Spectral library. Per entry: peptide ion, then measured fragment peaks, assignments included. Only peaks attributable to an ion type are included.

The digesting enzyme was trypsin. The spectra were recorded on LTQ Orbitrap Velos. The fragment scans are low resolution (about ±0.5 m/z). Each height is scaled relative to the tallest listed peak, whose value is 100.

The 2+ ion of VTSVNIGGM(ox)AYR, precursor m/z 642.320
270.2  6.5% [b3-H2O] | 338.2  7.5% [y2] | 369.2  8.8% [b4-H2O] | 409.3  6.6% [y3] | 484.3  7.8% [b5-NH3] | 501.4  7.6% [b5] |
542.4  16.0% [y10 2+] | 586.4  6.8% [a6] | 596.4  22.4% [b6-H2O] | 613.3  23.6% [y5] | 614.4  31.2% [b6] | 615.5  11.5% [b6 isotope] |
633.1  34.9% [parent-H2O 2+] | 670.3  100.0% [y6] | 783.4  22.2% [y7] | 784.5  9.4% [y7 isotope] | 897.4  38.7% [y8] | 898.4  17.5% [y8 isotope] |
928.5  11.2% [b10-H2O] | 996.5  6.8% [y9] | 1083.5  14.7% [y10] | 1084.5  7.4% [y10 isotope]
How sure: very high

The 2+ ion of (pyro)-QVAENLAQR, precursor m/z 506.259
175.1  17.8% [y1] | 282.2  7.5% [b3] | 285.2  11.0% [y2-H2O] | 303.2  30.3% [y2] | 365.8  13.3% [y6 2+] | 374.3  62.6% [y3] |
401.3  30.2% [y7 2+] | 411.1  24.5% [b4] | 470.3  8.2% [y4-NH3] | 487.4  55.0% [y4] | 497.1  100.0% [parent-H2O 2+] | 525.3  12.3% [b5] |
584.4  8.0% [y5-NH3] | 601.4  51.9% [y5] | 638.3  74.6% [b6] | 639.4  17.9% [b6 isotope] | 709.3  44.8% [b7] | 710.4  6.8% [b7 isotope] |
730.4  8.6% [y6] | 837.4  41.7% [b8] | 838.4  9.9% [b8 isotope]
How sure: high

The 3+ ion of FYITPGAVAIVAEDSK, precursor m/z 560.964
311.2  19.5% [b2] | 349.3  11.3% [y3] | 425.3  20.6% [b8 2+] | 460.6  50.6% [b9 2+] | 466.4  8.2% [y9 2+] | 478.2  51.7% [y4] |
479.3  8.7% [y4 isotope] | 517.4  85.9% [b10 2+] | 525.4  19.8% [b4] | 549.3  100.0% [y5] | 550.5  26.7% [y5 isotope] | 566.9  22.5% [b11 2+] |
602.5  63.2% [b12 2+] | 630.3  12.4% [y6-H2O] | 648.4  79.2% [y6] | 649.3  19.1% [y6 isotope] | 667.1  12.8% [b13 2+] | 750.3  20.7% [b7] |
761.5  43.8% [y7] | 762.4  9.6% [y7 isotope] | 767.7  10.2% [y15 2+] | 832.5  15.9% [y8] | 849.5  24.4% [b8] | 920.5  38.0% [b9] |
921.5  13.0% [b9 isotope] | 1033.5  19.3% [b10] | 1034.6  8.2% [b10 isotope]
How sure: very high

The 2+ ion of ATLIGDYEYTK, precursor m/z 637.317
268.2  17.8% [b3-H2O] | 286.2  7.2% [b3] | 371.3  11.6% [a4] | 399.3  17.7% [b4] | 551.2  48.4% [y9 2+] | 571.5  6.3% [b6] |
628.5  27.7% [parent-H2O 2+] | 703.4  8.4% [y5] | 818.4  12.7% [y6] | 875.4  100.0% [y7] | 876.4  29.7% [y7 isotope] | 988.5  32.3% [y8] |
989.5  12.6% [y8 isotope] | 1101.5  9.8% [y9]
How sure: very high